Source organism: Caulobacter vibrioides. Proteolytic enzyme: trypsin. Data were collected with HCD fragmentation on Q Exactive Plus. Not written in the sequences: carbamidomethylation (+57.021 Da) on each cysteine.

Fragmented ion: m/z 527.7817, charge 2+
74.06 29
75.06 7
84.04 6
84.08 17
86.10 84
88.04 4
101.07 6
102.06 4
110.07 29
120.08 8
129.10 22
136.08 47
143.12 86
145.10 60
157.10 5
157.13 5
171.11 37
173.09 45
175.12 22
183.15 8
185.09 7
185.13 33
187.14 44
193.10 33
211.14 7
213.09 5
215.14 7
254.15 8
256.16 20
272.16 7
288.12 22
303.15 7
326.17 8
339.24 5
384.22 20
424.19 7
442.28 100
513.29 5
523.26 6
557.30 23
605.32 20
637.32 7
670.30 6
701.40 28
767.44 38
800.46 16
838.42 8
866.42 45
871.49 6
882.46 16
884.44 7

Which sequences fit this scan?
#1 TADPLDPAVR (very high)

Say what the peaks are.
mz,ion
175.12,y1
442.28,y4
557.30,y5
767.44,y7
384.22,y7²⁺
882.46,y8
173.09,b2
288.12,b3
74.06,a1
145.10,a2
143.12,int(AV-CO)
171.11,int(AV)
183.15,int(PL-CO)
185.09,int(DP-CO)
211.14,int(PL)
213.09,int(DP)
326.17,int(DPL)
86.10,Imm-L/I
88.04,Imm-D

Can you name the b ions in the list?
b2 and b3.

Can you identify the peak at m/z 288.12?
Identity of m/z 288.12: b3 - the first 3 residues (TAD), charge 1+.

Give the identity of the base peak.
m/z 442.28 is y4: the last 4 residues (PAVR), charge 1+.